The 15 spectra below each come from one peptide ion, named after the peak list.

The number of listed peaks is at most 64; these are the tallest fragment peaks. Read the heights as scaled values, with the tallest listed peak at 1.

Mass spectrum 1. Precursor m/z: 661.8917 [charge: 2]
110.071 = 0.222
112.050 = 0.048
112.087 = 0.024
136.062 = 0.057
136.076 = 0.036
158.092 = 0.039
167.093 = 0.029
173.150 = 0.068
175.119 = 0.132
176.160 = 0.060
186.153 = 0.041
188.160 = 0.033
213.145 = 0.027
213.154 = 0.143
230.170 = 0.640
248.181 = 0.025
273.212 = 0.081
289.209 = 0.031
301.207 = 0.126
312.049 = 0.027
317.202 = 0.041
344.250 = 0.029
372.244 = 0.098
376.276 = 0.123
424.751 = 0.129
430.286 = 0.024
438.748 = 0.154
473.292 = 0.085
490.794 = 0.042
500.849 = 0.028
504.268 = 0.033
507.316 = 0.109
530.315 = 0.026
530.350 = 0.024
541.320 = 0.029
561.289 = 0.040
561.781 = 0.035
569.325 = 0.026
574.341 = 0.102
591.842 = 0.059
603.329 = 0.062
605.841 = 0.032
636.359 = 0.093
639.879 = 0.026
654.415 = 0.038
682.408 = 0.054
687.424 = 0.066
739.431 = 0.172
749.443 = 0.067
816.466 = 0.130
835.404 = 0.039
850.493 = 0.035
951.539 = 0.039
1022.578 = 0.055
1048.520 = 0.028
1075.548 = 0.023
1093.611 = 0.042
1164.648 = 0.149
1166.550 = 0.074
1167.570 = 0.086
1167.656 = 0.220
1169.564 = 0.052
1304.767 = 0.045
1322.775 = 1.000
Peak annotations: 230.170 -> tag ion, 273.212 -> a1, 301.207 -> b1, 344.250 -> a2, 372.244 -> b2, 376.276 -> y1, 473.292 -> b3, 507.316 -> y2, 574.341 -> b4, 636.359 -> y3, 687.424 -> b5, 749.443 -> y4, 816.466 -> b6, 850.493 -> y5, 951.539 -> y6, 1022.578 -> y7, 1322.775 -> p
Rank 1: [TMT6plex]-AATTIEMK[TMT6plex] (confidence 0.99)
Modifications: a TMT 6/10/11-plex tag on the N-terminus and a TMT 6/10/11-plex tag on K8; Calculated mass: 1321.7681 Da; Protein's organism: Homo sapiens

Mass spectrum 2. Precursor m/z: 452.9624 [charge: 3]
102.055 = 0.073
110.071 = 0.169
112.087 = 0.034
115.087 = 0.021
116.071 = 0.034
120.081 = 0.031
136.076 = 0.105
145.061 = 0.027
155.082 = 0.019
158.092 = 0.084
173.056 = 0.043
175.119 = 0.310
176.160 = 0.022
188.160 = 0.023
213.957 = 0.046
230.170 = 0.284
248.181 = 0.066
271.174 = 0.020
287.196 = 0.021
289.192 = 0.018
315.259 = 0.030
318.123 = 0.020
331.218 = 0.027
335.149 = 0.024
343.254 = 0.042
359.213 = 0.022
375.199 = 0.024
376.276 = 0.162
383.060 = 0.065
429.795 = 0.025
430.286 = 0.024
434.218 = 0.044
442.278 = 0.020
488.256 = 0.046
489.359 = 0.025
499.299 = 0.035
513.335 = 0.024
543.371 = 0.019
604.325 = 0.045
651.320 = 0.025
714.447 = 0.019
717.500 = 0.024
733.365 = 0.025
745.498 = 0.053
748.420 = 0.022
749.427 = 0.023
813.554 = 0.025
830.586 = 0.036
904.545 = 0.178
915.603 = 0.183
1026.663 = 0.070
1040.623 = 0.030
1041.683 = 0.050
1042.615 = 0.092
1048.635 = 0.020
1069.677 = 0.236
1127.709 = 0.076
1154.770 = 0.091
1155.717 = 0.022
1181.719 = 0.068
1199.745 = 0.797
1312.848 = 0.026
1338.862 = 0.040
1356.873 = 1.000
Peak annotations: 112.087 -> imm. R-NH3, 158.092 -> y1-NH3, 175.119 -> y1, 230.170 -> tag ion, 271.174 -> y2-NH3, 331.218 -> b1, 429.795 -> b4++, 442.278 -> y4, 499.299 -> y5, 717.500 -> a3, 745.498 -> b3, 915.603 -> b5, 1026.663 -> y8, 1041.683 -> a7, 1069.677 -> b7, 1356.873 -> p
Rank 1: [TMT6plex]-TGK[TMT6plex]LGPGLR (confidence 0.99)
Modifications: a TMT 6/10/11-plex tag on the N-terminus and a TMT 6/10/11-plex tag on K3; Calculated mass: 1355.8655 Da; Protein's organism: Homo sapiens

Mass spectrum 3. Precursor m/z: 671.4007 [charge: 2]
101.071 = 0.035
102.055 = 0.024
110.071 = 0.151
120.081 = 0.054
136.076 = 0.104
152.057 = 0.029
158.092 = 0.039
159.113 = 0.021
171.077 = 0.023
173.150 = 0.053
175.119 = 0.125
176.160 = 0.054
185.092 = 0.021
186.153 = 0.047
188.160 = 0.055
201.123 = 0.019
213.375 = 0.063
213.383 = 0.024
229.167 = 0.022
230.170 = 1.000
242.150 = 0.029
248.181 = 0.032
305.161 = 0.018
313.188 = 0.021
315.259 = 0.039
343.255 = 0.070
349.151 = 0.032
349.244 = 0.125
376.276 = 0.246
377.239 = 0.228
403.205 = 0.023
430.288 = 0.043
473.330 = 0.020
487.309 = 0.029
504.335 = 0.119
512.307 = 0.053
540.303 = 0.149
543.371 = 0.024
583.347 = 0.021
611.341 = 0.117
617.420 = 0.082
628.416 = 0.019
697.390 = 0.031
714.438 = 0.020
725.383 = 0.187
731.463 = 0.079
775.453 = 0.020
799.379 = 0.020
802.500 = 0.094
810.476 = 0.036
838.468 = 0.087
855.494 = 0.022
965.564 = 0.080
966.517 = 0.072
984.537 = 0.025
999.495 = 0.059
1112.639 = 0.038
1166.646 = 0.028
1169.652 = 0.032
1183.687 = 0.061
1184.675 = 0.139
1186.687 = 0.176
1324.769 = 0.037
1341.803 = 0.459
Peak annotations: 101.071 -> imm. Q, 120.081 -> imm. F, 136.076 -> imm. Y, 230.170 -> tag ion, 349.151 -> YAN internal, 349.244 -> a1, 376.276 -> y1, 377.239 -> b1, 487.309 -> y2-NH3, 504.335 -> y2, 512.307 -> a2, 540.303 -> b2, 583.347 -> a3, 611.341 -> b3, 617.420 -> y3, 697.390 -> a4, 714.438 -> y4-NH3, 725.383 -> b4, 731.463 -> y4, 802.500 -> y5, 810.476 -> a5, 838.468 -> b5, 965.564 -> y6, 1341.803 -> p
Rank 1: [TMT6plex]-FYANLQK[TMT6plex] (confidence 0.99)
Modifications: a TMT 6/10/11-plex tag on the N-terminus and a TMT 6/10/11-plex tag on K7; Calculated mass: 1340.7858 Da; Protein's organism: Homo sapiens

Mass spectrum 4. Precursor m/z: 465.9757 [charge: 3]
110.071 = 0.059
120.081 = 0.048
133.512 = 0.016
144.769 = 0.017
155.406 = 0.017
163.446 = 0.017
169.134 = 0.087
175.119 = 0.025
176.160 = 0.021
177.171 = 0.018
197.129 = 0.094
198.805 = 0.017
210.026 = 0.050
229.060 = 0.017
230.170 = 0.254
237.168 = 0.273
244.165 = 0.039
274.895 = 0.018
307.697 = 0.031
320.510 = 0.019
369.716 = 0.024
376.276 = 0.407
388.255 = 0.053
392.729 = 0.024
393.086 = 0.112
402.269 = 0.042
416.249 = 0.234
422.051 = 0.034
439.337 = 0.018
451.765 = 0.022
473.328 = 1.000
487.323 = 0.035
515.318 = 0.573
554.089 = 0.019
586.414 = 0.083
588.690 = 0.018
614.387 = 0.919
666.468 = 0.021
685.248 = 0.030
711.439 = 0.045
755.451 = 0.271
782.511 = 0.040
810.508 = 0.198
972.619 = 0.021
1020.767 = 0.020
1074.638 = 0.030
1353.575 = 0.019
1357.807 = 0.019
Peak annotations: 169.134 -> VP-CO internal, 197.129 -> VP internal, 230.170 -> tag ion, 237.168 -> y2++, 376.276 -> y1, 388.255 -> a1, 416.249 -> b1, 473.328 -> y2, 487.323 -> a2, 515.318 -> b2, 586.414 -> y3, 614.387 -> b3, 711.439 -> b4, 782.511 -> a5, 810.508 -> b5
Rank 1: [TMT6plex]-WVVPVLPK[TMT6plex] (confidence 0.99)
Modifications: a TMT 6/10/11-plex tag on the N-terminus and a TMT 6/10/11-plex tag on K8; Calculated mass: 1394.9055 Da

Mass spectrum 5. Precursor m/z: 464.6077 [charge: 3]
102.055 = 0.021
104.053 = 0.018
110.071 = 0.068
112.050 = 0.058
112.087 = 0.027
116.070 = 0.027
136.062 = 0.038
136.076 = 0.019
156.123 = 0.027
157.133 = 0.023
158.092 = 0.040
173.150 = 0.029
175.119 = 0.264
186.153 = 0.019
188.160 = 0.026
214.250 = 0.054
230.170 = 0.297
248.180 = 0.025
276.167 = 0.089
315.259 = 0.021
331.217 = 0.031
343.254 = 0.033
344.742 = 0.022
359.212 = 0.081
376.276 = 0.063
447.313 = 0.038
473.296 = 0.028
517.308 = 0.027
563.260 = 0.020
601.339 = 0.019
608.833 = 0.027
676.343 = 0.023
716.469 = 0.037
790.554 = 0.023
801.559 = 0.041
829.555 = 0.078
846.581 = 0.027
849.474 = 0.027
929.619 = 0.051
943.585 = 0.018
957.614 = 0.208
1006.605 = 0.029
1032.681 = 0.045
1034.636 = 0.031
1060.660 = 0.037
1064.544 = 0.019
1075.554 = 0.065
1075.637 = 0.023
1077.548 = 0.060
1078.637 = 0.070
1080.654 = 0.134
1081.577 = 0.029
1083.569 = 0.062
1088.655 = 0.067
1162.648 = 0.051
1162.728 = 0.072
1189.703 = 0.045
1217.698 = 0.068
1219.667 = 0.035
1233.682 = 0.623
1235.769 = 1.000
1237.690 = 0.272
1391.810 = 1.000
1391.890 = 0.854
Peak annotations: 102.055 -> imm. E, 104.053 -> imm. M, 112.087 -> imm. R-NH3, 158.092 -> y1-NH3, 175.119 -> y1, 230.170 -> tag ion, 331.217 -> a1, 359.212 -> b1, 517.308 -> y6++, 563.260 -> y4, 676.343 -> y5, 716.469 -> b2, 801.559 -> a3, 829.555 -> b3, 929.619 -> a4, 957.614 -> b4, 1060.660 -> a5, 1088.655 -> b5, 1189.703 -> a6, 1217.698 -> b6, 1391.810 -> p
Rank 1: [TMT6plex]-EK[TMT6plex]LQMER (confidence 0.90)
Modifications: a TMT 6/10/11-plex tag on the N-terminus and a TMT 6/10/11-plex tag on K2; Calculated mass: 1390.8008 Da; Protein's organism: Homo sapiens

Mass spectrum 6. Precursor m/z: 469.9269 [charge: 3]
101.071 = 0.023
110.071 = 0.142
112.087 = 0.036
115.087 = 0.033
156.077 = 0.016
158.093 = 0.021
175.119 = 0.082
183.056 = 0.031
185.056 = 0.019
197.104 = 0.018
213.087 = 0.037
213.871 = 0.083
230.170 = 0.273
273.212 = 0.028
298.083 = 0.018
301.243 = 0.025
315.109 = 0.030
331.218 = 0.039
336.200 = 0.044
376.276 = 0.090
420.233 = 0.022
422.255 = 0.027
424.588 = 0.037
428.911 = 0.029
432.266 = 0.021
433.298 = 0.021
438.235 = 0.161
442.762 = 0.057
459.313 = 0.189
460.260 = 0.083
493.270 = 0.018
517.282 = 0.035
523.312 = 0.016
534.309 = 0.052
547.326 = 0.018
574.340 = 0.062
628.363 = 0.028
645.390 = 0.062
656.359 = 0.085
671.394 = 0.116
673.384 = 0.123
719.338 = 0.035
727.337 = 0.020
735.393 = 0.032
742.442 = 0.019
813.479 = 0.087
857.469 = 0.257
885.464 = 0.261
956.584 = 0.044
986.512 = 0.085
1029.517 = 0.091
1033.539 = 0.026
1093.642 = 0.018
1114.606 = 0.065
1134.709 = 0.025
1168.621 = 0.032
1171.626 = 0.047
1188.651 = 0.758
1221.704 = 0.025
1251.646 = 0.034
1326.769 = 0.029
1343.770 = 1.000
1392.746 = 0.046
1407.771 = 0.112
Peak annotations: 112.087 -> imm. R-NH3, 230.170 -> tag ion, 331.218 -> b1, 376.276 -> y1, 432.266 -> a2, 459.313 -> y2-CH4SO, 460.260 -> b2, 517.282 -> b3, 523.312 -> y2, 574.340 -> y3-CH4SO, 645.390 -> a4, 656.359 -> b4-NH3, 671.394 -> y4-CH4SO, 673.384 -> b4, 735.393 -> y4, 857.469 -> a6, 885.464 -> b6, 1407.771 -> p
Rank 1: [TMT6plex]-TEGRPDM[Oxidation]K[TMT6plex] (confidence 0.90)
Modifications: a TMT 6/10/11-plex tag on the N-terminus, oxidation on M7 and a TMT 6/10/11-plex tag on K8; Calculated mass: 1406.7593 Da; Protein's organism: Homo sapiens

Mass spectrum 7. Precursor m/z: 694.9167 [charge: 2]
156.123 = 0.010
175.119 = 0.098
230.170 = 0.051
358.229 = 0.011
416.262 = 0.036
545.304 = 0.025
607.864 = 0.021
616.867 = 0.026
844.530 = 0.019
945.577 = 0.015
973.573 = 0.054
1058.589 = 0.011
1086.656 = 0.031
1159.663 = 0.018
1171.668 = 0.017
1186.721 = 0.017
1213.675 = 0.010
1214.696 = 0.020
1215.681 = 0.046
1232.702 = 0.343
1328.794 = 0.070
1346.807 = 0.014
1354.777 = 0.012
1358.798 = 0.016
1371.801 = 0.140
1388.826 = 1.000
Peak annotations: 175.119 -> y1, 230.170 -> tag ion, 358.229 -> b1, 416.262 -> y3, 545.304 -> y4, 607.864 -> b6++, 844.530 -> b3, 945.577 -> a4, 973.573 -> b4, 1086.656 -> b5, 1388.826 -> p
Rank 1: [TMT6plex]-QK[TMT6plex]EELQR (confidence 0.90)
Modifications: a TMT 6/10/11-plex tag on the N-terminus and a TMT 6/10/11-plex tag on K2; Calculated mass: 1387.8189 Da; Protein's organism: Homo sapiens

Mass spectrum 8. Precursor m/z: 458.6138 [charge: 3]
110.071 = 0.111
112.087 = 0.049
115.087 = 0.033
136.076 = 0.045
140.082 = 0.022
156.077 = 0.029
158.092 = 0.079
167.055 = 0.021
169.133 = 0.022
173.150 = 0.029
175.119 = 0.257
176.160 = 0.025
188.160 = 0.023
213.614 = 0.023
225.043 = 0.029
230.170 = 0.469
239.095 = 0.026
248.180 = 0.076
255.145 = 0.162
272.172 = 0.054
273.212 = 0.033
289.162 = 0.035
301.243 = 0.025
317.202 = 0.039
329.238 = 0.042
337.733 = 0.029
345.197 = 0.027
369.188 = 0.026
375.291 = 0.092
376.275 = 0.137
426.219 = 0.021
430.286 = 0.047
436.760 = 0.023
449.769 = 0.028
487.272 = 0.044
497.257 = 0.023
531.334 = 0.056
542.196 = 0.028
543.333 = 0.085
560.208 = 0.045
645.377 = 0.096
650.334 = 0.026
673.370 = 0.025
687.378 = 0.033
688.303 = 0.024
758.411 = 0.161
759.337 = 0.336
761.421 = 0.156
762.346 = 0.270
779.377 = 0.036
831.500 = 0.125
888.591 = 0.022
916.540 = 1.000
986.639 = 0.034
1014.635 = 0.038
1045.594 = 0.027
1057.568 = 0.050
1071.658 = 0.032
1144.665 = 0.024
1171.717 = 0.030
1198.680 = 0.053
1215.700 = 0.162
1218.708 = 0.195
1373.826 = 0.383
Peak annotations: 112.087 -> imm. R-NH3, 158.092 -> y1-NH3, 175.119 -> y1, 230.170 -> tag ion, 301.243 -> a1, 329.238 -> b1, 543.333 -> b3, 831.500 -> y5, 986.639 -> a5, 1014.635 -> b5, 1045.594 -> y7, 1071.658 -> b6, 1373.826 -> p
Rank 1: [TMT6plex]-VVDNK[TMT6plex]GQR (confidence 0.90)
Modifications: a TMT 6/10/11-plex tag on the N-terminus and a TMT 6/10/11-plex tag on K5; Calculated mass: 1372.8192 Da; Protein's organism: Homo sapiens

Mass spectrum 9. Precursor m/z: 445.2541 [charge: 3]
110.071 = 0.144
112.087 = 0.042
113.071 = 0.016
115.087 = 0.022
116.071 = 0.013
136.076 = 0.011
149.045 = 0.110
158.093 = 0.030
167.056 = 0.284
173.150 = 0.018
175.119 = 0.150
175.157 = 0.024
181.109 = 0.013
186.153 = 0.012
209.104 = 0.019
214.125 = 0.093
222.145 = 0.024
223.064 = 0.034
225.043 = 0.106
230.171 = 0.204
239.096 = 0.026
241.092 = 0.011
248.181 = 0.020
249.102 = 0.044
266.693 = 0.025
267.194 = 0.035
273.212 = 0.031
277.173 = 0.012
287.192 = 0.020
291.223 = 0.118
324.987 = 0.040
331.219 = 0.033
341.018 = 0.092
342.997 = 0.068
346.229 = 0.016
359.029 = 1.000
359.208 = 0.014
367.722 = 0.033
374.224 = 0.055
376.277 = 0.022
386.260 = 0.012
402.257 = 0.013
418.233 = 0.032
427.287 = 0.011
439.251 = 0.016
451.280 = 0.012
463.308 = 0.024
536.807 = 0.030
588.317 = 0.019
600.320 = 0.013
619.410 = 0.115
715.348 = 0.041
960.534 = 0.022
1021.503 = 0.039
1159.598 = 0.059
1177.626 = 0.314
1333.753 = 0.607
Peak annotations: 112.087 -> imm. R-NH3, 158.093 -> y1-NH3, 175.119 -> y1, 230.171 -> tag ion, 287.192 -> b1, 346.229 -> a2, 359.208 -> y4-NH3++, 367.722 -> y4++, 374.224 -> b2, 439.251 -> p-H2O+++, 536.807 -> b6++, 600.320 -> b4, 619.410 -> y3, 715.348 -> b5, 960.534 -> y6, 1333.753 -> p
Rank 1: [TMT6plex]-GSPEDK[TMT6plex]SR (confidence 0.90)
Modifications: a TMT 6/10/11-plex tag on the N-terminus and a TMT 6/10/11-plex tag on K6; Calculated mass: 1332.7403 Da; Protein's organism: Homo sapiens

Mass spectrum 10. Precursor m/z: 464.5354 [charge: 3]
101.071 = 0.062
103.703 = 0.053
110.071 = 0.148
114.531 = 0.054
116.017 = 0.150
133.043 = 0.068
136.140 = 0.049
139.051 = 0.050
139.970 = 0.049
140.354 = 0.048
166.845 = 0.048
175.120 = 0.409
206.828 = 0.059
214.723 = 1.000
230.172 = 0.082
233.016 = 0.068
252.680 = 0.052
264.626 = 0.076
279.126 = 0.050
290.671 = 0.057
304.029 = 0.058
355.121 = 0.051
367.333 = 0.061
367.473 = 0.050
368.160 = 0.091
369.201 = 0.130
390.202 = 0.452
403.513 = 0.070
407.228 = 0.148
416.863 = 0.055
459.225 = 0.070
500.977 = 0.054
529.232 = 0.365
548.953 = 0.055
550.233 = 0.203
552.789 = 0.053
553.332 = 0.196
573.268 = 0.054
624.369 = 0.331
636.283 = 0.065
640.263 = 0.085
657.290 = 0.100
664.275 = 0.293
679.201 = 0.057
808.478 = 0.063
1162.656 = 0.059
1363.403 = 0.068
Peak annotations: 101.071 -> imm. Q, 110.071 -> imm. H, 133.043 -> imm. C(cam), 175.120 -> y1, 230.172 -> tag ion, 355.121 -> C[Carbamidomethyl]GH internal, 369.201 -> y3, 390.202 -> b1, 529.232 -> y4, 550.233 -> b2, 636.283 -> a3, 640.263 -> y5-NH3, 657.290 -> y5, 664.275 -> b3
Rank 1: [TMT6plex]-C[Carbamidomethyl]C[Carbamidomethyl]NAQC[Carbamidomethyl]GHR (confidence 0.99)
Modifications: a TMT 6/10/11-plex tag on the N-terminus, carbamidomethylation on C1, carbamidomethylation on C2 and carbamidomethylation on C6; Calculated mass: 1390.5855 Da; Protein's organism: Homo sapiens

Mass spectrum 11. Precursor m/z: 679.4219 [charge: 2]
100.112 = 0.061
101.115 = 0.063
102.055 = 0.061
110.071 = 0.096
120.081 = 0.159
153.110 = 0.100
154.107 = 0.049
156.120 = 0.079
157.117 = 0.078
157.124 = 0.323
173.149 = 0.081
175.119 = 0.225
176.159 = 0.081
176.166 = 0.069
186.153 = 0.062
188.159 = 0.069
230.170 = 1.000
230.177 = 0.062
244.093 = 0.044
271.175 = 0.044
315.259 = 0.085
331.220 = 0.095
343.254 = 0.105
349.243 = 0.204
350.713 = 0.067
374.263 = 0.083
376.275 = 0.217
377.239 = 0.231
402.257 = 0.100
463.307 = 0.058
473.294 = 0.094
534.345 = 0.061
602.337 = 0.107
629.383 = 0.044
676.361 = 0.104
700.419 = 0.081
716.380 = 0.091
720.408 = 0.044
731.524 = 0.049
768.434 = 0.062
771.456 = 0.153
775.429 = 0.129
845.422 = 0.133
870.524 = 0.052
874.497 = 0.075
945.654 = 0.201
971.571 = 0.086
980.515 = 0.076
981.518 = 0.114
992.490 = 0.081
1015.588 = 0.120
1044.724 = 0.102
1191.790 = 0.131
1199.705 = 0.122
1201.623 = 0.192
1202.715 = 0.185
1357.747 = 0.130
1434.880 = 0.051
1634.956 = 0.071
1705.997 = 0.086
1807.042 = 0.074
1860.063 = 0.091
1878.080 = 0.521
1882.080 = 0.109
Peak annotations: 175.119 -> y1, 230.170 -> tag ion, 271.175 -> y2-NH3, 315.259 -> a1, 343.254 -> b1, 629.383 -> b4, 700.419 -> b5, 771.456 -> b6, 870.524 -> b7, 971.571 -> b8, 1015.588 -> y10
Rank 1: [TMT6plex]-LATNAAVTVLR (confidence 0.90)
Modifications: a TMT 6/10/11-plex tag on the N-terminus; Calculated mass: 1356.8292 Da; Protein's organism: Homo sapiens

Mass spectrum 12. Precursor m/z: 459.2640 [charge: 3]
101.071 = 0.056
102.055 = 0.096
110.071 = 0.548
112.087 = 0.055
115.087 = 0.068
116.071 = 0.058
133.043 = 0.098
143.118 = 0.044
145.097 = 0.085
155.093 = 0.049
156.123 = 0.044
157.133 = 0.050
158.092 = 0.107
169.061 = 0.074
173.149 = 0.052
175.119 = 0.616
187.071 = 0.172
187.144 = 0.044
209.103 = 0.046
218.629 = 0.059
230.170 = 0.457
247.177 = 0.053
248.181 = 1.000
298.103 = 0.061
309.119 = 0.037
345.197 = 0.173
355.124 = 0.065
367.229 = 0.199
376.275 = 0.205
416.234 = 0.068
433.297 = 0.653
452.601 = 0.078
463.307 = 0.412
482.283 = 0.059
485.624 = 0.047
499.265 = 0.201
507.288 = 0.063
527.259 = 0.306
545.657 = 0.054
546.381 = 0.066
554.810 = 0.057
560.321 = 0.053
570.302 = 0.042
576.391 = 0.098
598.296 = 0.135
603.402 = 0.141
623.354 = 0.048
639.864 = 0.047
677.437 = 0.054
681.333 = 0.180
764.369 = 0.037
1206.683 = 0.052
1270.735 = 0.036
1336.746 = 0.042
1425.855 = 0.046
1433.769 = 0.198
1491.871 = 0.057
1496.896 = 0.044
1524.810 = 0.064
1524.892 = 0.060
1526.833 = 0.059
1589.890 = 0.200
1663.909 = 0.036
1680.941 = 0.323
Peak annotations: 110.071 -> imm. H, 133.043 -> imm. C(cam), 230.170 -> tag ion, 367.229 -> b1, 376.275 -> y1, 463.307 -> y2, 499.265 -> a2, 527.259 -> b2, 570.302 -> a3, 576.391 -> y3, 598.296 -> b3, 677.437 -> y4, 681.333 -> b4-H2O
Rank 1: [TMT6plex]-HC[Carbamidomethyl]ATTISK[TMT6plex] (confidence 0.99)
Modifications: a TMT 6/10/11-plex tag on the N-terminus, carbamidomethylation on C2 and a TMT 6/10/11-plex tag on K8; Calculated mass: 1374.7695 Da; Protein's organism: Homo sapiens

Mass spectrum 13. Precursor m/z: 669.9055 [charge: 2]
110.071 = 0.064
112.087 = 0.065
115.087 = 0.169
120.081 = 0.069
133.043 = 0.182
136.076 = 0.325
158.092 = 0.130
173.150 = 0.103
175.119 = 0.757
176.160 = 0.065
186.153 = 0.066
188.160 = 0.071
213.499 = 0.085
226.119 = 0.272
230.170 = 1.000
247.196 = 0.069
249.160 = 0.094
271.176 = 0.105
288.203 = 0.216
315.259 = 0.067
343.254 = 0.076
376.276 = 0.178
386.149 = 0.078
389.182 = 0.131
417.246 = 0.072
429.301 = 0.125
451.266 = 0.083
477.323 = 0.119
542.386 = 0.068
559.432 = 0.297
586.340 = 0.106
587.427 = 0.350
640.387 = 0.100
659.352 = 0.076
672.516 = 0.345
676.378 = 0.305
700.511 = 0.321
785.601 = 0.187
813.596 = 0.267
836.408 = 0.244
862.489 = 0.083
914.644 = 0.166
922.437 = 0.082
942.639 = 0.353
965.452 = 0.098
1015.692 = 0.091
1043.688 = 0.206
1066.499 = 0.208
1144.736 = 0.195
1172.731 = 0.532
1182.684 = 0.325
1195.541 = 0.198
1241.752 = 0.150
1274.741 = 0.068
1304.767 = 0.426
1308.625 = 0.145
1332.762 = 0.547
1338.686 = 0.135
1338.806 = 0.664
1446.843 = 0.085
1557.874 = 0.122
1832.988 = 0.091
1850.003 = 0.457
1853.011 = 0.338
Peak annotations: 136.076 -> imm. Y, 230.170 -> tag ion, 315.259 -> a1, 343.254 -> b1, 376.276 -> y1, 429.301 -> a2, 477.323 -> y2, 586.340 -> b3, 640.387 -> y3, 862.489 -> b5, 1338.806 -> p
Rank 1: [TMT6plex]-LNEIYTK[TMT6plex] (confidence 0.90)
Modifications: a TMT 6/10/11-plex tag on the N-terminus and a TMT 6/10/11-plex tag on K7; Calculated mass: 1337.7960 Da; Protein's organism: Homo sapiens

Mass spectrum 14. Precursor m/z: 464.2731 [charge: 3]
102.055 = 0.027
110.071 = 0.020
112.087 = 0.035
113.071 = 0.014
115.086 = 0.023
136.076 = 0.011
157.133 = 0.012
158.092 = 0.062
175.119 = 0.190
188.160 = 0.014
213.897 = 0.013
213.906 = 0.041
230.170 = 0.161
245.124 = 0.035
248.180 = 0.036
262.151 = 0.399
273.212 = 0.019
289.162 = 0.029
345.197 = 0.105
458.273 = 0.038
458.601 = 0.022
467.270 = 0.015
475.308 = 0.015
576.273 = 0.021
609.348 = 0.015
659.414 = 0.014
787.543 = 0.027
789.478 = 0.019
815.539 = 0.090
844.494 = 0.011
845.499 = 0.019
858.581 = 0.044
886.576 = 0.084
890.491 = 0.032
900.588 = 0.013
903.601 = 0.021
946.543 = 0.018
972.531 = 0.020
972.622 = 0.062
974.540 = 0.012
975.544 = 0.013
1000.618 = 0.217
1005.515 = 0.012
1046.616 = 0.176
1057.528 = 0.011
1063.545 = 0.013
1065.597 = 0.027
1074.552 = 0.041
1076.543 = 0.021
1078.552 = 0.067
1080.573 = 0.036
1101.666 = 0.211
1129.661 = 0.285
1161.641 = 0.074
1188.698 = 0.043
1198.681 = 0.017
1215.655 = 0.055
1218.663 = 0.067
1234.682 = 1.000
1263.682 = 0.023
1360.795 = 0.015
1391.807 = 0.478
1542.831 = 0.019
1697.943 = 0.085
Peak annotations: 102.055 -> imm. E, 112.087 -> imm. R-NH3, 158.092 -> y1-NH3, 175.119 -> y1, 230.170 -> tag ion, 245.124 -> y2-NH3, 262.151 -> y2, 345.197 -> b1, 458.601 -> p-NH3+++, 467.270 -> y6++, 576.273 -> y5, 787.543 -> a3, 815.539 -> b3, 858.581 -> a4, 886.576 -> b4, 972.622 -> a5, 1000.618 -> b5, 1046.616 -> y7, 1101.666 -> a6, 1129.661 -> b6, 1198.681 -> b7-H2O
Rank 1: [TMT6plex]-DLK[TMT6plex]ANESR (confidence 0.99)
Modifications: a TMT 6/10/11-plex tag on the N-terminus and a TMT 6/10/11-plex tag on K3; Calculated mass: 1389.7982 Da; Protein's organism: Homo sapiens

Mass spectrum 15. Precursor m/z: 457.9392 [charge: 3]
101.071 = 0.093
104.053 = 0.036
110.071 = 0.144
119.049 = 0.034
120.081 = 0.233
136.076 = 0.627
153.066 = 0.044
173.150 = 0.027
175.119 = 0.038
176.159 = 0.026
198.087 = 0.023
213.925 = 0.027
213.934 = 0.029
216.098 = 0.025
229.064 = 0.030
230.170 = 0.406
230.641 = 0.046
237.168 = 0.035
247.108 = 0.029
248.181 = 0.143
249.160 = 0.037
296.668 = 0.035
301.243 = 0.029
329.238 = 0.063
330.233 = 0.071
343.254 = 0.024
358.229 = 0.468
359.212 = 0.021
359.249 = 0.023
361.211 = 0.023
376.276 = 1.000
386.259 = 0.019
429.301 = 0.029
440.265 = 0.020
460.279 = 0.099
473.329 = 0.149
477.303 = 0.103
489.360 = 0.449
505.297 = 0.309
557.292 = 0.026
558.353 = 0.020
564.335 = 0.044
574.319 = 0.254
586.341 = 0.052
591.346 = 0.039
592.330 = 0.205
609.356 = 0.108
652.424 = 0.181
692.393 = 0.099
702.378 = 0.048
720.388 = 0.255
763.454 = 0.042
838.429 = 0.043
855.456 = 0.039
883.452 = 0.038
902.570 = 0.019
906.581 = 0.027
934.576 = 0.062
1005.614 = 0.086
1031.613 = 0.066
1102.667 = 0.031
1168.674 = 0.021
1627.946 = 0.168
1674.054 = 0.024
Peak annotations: 101.071 -> imm. Q, 120.081 -> imm. F, 136.076 -> imm. Y, 198.087 -> SQ-H2O internal, 216.098 -> SQ internal, 230.170 -> tag ion, 330.233 -> a1, 358.229 -> b1, 359.249 -> y1-NH3, 376.276 -> y1, 477.303 -> a2, 489.360 -> y2, 505.297 -> b2, 564.335 -> a3, 574.319 -> b3-H2O, 592.330 -> b3, 652.424 -> y3, 692.393 -> a4, 702.378 -> b4-H2O, 720.388 -> b4, 763.454 -> y4-NH3, 855.456 -> a5, 883.452 -> b5
Rank 1: [TMT6plex]-QFSQYIK[TMT6plex] (confidence 0.99)
Modifications: a TMT 6/10/11-plex tag on the N-terminus and a TMT 6/10/11-plex tag on K7; Calculated mass: 1370.7964 Da; Protein's organism: Homo sapiens

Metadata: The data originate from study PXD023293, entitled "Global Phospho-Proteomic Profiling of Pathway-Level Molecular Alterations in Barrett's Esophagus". organism=Homo sapiens. Digestion: trypsin. Instrument used: Q Exactive HF-X. Charge deconvolution was applied to those fragments whose charge was readable.